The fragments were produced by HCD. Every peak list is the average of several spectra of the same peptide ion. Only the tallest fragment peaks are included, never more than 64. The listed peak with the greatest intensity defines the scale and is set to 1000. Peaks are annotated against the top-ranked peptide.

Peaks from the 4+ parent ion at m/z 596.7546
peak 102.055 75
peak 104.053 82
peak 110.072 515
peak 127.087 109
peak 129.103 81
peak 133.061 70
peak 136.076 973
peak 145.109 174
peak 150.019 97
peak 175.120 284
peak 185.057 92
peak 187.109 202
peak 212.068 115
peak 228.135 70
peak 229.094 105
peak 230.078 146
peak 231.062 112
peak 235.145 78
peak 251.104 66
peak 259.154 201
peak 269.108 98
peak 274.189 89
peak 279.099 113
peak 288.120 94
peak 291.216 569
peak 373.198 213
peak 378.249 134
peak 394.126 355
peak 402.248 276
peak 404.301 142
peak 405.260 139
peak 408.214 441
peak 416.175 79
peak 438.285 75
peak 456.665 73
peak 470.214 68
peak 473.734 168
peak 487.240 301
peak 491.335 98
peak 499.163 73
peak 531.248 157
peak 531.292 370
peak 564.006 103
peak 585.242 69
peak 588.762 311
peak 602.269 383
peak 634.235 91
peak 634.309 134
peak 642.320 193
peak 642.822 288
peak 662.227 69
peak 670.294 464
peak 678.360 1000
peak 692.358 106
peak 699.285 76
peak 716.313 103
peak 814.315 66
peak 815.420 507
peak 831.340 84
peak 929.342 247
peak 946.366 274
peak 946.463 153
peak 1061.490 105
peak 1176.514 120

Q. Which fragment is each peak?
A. {"y1": 175.120, "y2": 274.189, "y3": 402.248, "y4": 531.292, "y5": 678.360, "y6": 815.420, "y6(2+)": 408.214, "y7": 946.463, "y7(2+)": 473.734, "y8": 1061.490, "y8(2+)": 531.248, "y9": 1176.514, "y9(2+)": 588.762, "y10(2+)": 670.294, "b1": 259.154, "b2": 373.198, "b3": 487.240, "b4": 602.269, "b5": 716.313, "b6": 831.340, "b7": 946.366, "b3-17": 470.214, "b4-17": 585.242, "b5-17": 699.285, "b6-17": 814.315, "b7-17": 929.342, "QV internal": 228.135, "NN internal": 229.094, "ND internal": 230.078, "DD internal": 231.062, "YD-28 internal": 251.104, "MH internal": 269.108, "YD internal": 279.099, "YDD internal": 394.126, "MHF internal": 416.175, "DDMH internal": 499.163, "immonium E": 102.055, "immonium M": 104.053, "immonium H": 110.072, "immonium Y": 136.076, "cleaved tag": 145.109}

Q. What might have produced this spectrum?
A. {"(itraq4)-NNNDNDDVYDDMHFEQVR": "high, 99%"}

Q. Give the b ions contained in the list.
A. b1, b2, b3, b4, b5, b6 and b7.

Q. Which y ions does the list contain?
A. y1, y2, y3, y4, y5, y6, y7, y8, y9 and y10.

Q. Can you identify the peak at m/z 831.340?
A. Assignment for m/z 831.340: b6, i.e. the first 6 residues (NNNDND), charge 1+.